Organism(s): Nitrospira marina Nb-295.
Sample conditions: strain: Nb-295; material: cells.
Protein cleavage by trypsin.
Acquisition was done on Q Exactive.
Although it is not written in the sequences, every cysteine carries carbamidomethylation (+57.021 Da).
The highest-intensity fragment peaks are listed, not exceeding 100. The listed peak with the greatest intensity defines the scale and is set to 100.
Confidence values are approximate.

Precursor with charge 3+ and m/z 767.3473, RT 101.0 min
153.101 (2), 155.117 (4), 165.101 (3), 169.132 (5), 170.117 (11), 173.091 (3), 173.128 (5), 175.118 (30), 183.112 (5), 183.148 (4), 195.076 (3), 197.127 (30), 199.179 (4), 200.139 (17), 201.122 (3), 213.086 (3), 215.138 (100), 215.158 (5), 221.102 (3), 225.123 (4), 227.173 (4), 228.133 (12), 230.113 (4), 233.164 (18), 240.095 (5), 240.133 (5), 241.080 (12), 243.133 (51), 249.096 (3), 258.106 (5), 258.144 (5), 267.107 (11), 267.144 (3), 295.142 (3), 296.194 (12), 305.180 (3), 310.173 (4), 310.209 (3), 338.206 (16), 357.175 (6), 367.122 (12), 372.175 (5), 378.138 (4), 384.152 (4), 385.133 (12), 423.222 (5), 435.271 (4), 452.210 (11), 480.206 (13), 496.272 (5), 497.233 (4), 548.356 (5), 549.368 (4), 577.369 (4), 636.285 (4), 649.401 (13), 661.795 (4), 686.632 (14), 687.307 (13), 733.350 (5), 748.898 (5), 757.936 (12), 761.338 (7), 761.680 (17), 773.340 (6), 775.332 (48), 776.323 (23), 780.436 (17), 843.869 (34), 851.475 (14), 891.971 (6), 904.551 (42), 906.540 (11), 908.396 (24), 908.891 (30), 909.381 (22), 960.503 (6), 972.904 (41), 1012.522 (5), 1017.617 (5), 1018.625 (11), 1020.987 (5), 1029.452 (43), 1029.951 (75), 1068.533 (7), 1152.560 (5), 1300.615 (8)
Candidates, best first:
1) EILEEHPMCAGCAMTLFIR with a sodium ion in place of a proton (+21.982 Da); the site is not settled, probability 90%
Observed mass: 2299.020 Da
Assigned peaks: 175.118 (y1 +R) | 435.271 (y3 +FI) | 548.356 (y4 +L) | 649.401 (y5 +T) | 780.436 (y6 +M) | 851.475 (y7 +A) | 1068.533 (y9 +GC) | 908.396 (y15^2) | 972.904 (y16^2 +E) | 1029.452 (y17^2 +L) | 243.133 (b2 +EI) | 636.285 (b5 +LEE(+21.98)) | 773.340 (b6 +H) | 225.123 (b2-H2O) | 338.206 (b3-H2O) | 215.138 (a2) | 761.338 (parent-H2O^3) | 761.680 (parent-NH3^3) | 908.891 (y15^2 iso1) | 1029.951 (y17^2 iso1)